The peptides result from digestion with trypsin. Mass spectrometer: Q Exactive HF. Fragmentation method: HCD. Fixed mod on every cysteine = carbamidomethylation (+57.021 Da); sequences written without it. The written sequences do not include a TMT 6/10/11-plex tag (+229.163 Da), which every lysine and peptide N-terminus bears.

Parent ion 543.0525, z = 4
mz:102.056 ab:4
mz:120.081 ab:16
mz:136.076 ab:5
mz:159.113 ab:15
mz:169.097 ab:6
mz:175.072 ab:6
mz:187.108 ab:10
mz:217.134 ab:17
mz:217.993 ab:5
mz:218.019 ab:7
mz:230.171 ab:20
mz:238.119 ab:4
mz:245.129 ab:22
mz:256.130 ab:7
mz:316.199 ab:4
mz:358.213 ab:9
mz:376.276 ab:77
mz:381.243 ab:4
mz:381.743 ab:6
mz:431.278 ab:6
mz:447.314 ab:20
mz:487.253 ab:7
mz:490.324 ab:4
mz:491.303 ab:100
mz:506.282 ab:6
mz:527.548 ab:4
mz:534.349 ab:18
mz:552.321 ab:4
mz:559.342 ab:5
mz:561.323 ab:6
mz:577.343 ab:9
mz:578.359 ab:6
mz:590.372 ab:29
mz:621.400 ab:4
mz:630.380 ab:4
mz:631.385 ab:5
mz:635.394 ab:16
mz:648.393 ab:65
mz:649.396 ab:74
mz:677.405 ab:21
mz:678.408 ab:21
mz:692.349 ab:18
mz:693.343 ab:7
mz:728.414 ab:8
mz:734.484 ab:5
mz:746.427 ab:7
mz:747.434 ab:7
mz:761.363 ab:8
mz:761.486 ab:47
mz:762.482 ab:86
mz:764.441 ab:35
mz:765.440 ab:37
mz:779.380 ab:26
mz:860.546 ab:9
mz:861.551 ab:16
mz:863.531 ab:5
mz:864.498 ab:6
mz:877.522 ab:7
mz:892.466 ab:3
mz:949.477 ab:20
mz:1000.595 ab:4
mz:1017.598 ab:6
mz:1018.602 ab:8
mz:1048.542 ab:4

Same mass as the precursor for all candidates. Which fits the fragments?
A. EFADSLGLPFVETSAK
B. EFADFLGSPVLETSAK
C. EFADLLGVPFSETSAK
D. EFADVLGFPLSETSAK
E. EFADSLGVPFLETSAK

Choice E (EFADSLGVPFLETSAK). Matched b and y ions stand at 10 for A, 8 for B, 7 for C, 7 for D and 13 for E.

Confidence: firm
Labelled peaks: E immonium = 102.056 | F immonium = 120.081 | cleaved tag = 230.171 | int(PFL) = 358.213 | y1 = 376.276 | y2 = 447.314 | int(PFLE) = 487.253 | b2 = 506.282 | y3 = 534.349 | y8-H2O^2 = 552.321 | y8^2 = 561.323 | y4 = 635.394 | b4 = 692.349 | y5-H2O = 746.427 | b5-H2O = 761.363 | y5 = 764.441 | b5 = 779.380 | y6 = 877.522 | b6 = 892.466 | b7 = 949.477 | b8 = 1048.542